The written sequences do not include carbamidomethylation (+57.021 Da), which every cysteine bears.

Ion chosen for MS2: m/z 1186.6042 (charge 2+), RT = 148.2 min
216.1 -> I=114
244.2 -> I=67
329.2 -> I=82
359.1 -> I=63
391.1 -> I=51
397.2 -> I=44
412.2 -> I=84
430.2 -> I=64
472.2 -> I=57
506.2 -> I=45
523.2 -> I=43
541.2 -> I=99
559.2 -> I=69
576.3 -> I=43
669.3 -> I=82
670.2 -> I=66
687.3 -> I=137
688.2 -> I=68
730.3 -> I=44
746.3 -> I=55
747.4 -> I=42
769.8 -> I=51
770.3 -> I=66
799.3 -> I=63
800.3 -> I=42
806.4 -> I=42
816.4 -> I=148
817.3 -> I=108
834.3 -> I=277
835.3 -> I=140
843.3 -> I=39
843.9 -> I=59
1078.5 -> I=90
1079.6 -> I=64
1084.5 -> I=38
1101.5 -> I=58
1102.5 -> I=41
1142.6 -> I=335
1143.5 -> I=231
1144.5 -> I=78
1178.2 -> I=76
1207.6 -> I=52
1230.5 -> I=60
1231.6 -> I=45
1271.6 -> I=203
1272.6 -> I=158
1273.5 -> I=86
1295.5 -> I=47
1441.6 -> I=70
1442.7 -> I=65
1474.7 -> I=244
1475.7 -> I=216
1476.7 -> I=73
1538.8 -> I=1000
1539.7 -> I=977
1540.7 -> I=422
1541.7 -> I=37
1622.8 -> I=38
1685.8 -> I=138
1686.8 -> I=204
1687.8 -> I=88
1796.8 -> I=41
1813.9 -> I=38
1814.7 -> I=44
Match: SQLTEQFPGIEPWLNQIM[Oxidation]PK
Probability: 99%
Not ruled out: none
PTMs: oxidation on M18
Theoretical neutral mass: 2371.1882 Da
Intensity explained: 66%
Bonds covered: 12 of 19
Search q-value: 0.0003
Protein: Malignant T-cell-amplified sequence 2 (Mcts2, Q9CQ21)
Residues: 27-46
Species: Mus musculus
Precursor neutral mass: 2371.194 Da
Residues whose order the peaks leave open: S1-Q2, G9-I10, P12-L14, N15-I17, P19-K20
Labelled peaks:
m/z 216.1: b2
m/z 244.2: y2
m/z 329.2: b3
m/z 391.1: y3
m/z 412.2: b4-H2O
m/z 430.2: b4
m/z 541.2: b5-H2O
m/z 559.2: b5
m/z 669.3: b6-H2O
m/z 687.3: b6
m/z 688.2: b6 isotope
m/z 746.3: y6
m/z 769.8: y13^2+
m/z 806.4: a7
m/z 816.4: b7-H2O
m/z 834.3: b7
m/z 835.3: b7 isotope
m/z 1084.5: b10-NH3
m/z 1101.5: b10
m/z 1102.5: b10 isotope
m/z 1142.6: y9
m/z 1143.5: y9 isotope
m/z 1230.5: b11
m/z 1231.6: b11 isotope
m/z 1271.6: y10
m/z 1272.6: y10 isotope
m/z 1441.6: y12
m/z 1442.7: y12 isotope
m/z 1538.8: y13
m/z 1539.7: y13 isotope
m/z 1685.8: y14
m/z 1796.8: y15-NH3
m/z 1813.9: y15

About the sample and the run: organism=Mus musculus. enzyme=trypsin. Spectra from Orbitrap Fusion Lumos, fragmentation method HCD. The fragment scans are low resolution (about ±0.5 m/z).